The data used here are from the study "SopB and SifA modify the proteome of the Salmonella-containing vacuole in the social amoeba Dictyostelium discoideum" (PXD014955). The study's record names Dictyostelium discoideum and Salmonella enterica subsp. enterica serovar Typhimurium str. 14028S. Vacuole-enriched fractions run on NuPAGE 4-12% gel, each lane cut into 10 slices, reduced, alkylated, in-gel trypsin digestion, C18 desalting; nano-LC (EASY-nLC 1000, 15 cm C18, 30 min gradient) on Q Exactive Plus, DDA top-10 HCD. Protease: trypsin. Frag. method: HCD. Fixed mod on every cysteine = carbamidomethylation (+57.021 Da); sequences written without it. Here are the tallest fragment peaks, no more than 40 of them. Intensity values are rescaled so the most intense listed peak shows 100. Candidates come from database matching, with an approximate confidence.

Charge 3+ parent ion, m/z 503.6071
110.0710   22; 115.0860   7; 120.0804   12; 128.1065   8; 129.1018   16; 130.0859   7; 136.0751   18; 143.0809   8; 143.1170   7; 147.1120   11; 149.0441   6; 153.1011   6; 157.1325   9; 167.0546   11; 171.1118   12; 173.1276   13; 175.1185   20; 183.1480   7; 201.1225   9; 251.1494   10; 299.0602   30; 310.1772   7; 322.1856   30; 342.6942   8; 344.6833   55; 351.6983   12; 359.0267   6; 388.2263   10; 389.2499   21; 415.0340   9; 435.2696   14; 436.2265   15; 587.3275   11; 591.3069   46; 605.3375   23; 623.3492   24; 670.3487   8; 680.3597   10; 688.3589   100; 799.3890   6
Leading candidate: LAHLSTPTPSDTLR
Est. probability: 99%
Modifications: none
Chemical formula: C65H109N19O22
Calculated monoisotopic mass: 1507.7995 Da
Explained intensity: 63%
Bonds covered: 7 of 13
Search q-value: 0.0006
Organism: Dictyostelium discoideum
Observed mass: 1507.799 Da
Order not fixed by the main ion series: L1-H3, S5-T6, P7-T8, S10-D11, T12-L13
Identified fragments: 110.0710 [Imm-H], 157.1325 [a2], 173.1276 [internal LS-28], 175.1185 [y1], 201.1225 [internal LS], 251.1494 [internal HL], 322.1856 [b3], 344.6833 [y6^2], 351.6983 [b7-18^2], 389.2499 [y3], 435.2696 [b4], 591.3069 [y5], 605.3375 [b6-18], 623.3492 [b6], 670.3487 [y6-18], 688.3589 [y6]